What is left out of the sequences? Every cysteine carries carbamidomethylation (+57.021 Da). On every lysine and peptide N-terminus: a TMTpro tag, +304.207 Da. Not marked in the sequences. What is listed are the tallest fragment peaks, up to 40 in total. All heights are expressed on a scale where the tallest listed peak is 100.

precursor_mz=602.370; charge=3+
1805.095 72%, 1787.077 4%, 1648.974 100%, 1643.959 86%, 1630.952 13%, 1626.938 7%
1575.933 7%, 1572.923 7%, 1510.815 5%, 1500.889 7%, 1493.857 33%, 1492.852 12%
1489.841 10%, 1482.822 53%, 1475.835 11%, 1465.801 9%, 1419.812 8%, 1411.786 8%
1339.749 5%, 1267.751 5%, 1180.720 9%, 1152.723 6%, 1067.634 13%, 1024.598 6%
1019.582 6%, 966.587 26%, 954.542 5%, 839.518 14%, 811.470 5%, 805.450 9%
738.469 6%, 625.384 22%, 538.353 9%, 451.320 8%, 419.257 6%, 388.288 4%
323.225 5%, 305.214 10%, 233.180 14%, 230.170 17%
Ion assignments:
451.320: y1 +K
538.353: y2 +S
625.384: y3 +S
738.469: y4 +I
839.518: y5 +T
954.542: y6 +D
419.257: b1 +N
966.587: b3 +KD
1067.634: b4 +T
1180.720: b5 +I
1267.751: b6 +S
1152.723: a5
1805.095: p
305.214: whole tag
Hits:
#1 NKDTISSK (firm, 99%)
Mods: only the fixed ones
Monoisotopic mass: 1804.0876 Da
Explained intensity: 32%
Bond coverage: 7 of 7
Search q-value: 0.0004
Protein match: Serum albumin B-like (LOC112542815, A0A9F5J8J5)
Residues: 18-25
Organism: Python bivittatus
Neutral mass: 1804.088 Da
Residues whose order the peaks leave open: none

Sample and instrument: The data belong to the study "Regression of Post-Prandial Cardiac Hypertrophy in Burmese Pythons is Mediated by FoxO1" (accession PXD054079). The specimen is from Python bivittatus. Experimental condition: material: heart ventricle tissue; mixed: pooled feeding timepoints (TMT multiplex). Proteins were subjected to digestion with trypsin. The mass spectrometer was Q Exactive HF-X. Fragment m/z values are singly charged equivalents where a charge could be assigned, and as recorded otherwise.